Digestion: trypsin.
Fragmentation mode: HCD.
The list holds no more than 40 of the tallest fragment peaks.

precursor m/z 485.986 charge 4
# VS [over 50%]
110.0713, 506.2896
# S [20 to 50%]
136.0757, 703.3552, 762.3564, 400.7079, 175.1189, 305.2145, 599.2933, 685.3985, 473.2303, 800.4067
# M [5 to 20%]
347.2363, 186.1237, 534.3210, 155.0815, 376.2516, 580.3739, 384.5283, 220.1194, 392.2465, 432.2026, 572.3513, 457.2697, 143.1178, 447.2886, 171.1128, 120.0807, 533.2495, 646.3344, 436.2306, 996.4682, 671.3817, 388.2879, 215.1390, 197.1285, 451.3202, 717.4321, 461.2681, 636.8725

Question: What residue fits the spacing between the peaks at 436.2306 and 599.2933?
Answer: The residue mass of tyrosine (Y) is 163.0633, which matches the gap of 163.0627.

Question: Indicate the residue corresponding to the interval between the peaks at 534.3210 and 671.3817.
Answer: The peaks are 137.0607 apart, matching histidine (H) with residue mass 137.0589.

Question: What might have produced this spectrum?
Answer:
* [+304.2071]-AASHC[+57.0215]NPHYYFNR - 99%

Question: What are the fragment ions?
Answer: y1 +R = 175.12, y3 +FN = 436.23, y4 +Y = 599.29, y5 +Y = 762.36, y7 +PH = 996.47, b1 +[+304.2071]-A = 376.25, b2 +A = 447.29, b3 +S = 534.32, b4 +H = 671.38, b6 2+ +C[+57.0215]N = 473.23, immonium H = 110.07, immonium F = 120.08, immonium Y = 136.08, whole tag = 305.21

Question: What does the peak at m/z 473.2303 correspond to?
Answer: You are looking at b6 2+ at m/z 473.2303, which corresponds to the first 6 residues (AASHCN), charge 2+.